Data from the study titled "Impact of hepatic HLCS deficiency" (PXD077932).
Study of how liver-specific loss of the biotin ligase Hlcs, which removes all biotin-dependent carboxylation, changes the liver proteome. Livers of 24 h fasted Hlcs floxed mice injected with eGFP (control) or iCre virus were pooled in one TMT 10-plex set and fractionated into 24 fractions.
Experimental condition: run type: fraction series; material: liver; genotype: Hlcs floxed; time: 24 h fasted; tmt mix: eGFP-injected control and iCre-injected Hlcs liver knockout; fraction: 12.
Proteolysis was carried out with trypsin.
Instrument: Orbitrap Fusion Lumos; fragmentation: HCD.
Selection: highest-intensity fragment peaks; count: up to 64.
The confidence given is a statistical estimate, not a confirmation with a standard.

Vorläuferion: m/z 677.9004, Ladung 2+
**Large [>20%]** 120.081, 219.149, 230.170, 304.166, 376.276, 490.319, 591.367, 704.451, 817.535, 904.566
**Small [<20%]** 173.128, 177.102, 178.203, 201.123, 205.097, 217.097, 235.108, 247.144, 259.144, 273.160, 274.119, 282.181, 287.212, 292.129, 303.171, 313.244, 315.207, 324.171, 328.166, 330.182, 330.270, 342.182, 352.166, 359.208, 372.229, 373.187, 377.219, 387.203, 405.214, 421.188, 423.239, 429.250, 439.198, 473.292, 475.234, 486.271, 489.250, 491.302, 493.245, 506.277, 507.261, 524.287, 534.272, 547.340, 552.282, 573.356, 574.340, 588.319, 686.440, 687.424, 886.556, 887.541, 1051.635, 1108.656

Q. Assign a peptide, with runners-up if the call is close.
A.
  VFGFSLITNK(tmt), probability 99%

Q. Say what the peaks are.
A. 120.081 (immonium F) | 173.128 (internal SL-CO) | 177.102 (internal FG-CO) | 201.123 (internal SL) | 205.097 (internal FG) | 217.097 (internal FS-H2O) | 219.149 (a2) | 230.170 (whole tag) | 235.108 (internal FS) | 247.144 (b2) | 274.119 (internal GFS-H2O) | 292.129 (internal GFS) | 304.166 (b3) | 352.166 (internal FGF) | 376.276 (y1) | 405.214 (internal GFSL) | 439.198 (internal FGFS) | 473.292 (y2-NH3) | 490.319 (y2) | 573.356 (y3-H2O) | 574.340 (y3-NH3) | 591.367 (y3) | 686.440 (y4-H2O) | 687.424 (y4-NH3) | 704.451 (y4) | 817.535 (y5) | 886.556 (y6-H2O) | 887.541 (y6-NH3) | 904.566 (y6) | 1051.635 (y7) | 1108.656 (y8)